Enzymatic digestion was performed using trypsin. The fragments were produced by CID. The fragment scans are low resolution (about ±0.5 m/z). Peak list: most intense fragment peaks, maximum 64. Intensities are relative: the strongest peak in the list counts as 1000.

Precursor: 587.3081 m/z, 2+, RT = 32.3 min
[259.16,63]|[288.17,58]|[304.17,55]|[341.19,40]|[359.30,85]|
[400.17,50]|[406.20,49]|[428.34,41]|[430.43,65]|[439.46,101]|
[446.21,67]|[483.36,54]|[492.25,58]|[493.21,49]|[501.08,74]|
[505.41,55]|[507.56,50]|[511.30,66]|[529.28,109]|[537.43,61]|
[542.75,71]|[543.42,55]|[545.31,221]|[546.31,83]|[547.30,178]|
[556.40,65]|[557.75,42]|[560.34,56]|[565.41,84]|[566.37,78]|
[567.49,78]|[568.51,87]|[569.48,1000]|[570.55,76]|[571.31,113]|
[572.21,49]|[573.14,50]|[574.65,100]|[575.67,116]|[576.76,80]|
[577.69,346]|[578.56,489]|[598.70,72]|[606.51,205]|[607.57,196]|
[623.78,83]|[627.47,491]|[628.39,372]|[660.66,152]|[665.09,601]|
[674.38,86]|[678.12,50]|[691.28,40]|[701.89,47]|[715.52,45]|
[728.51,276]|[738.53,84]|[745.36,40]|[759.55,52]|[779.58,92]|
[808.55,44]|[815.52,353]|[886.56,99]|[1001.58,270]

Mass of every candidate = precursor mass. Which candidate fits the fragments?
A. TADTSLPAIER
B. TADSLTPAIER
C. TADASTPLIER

The answer is C. Series b and y, matched ions: 5 for A, 6 for B and 11 for C.

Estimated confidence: confident, 99%
Explained peaks:
627.47,y5+
578.56,precursor-H2O++
815.52,y7+
728.51,y6+
1001.58,y9+
547.30,b6+
529.28,b6-H2O+
886.56,y8+
359.30,b4+
446.21,b5+
288.17,b3+
304.17,y2+
341.19,b4-H2O+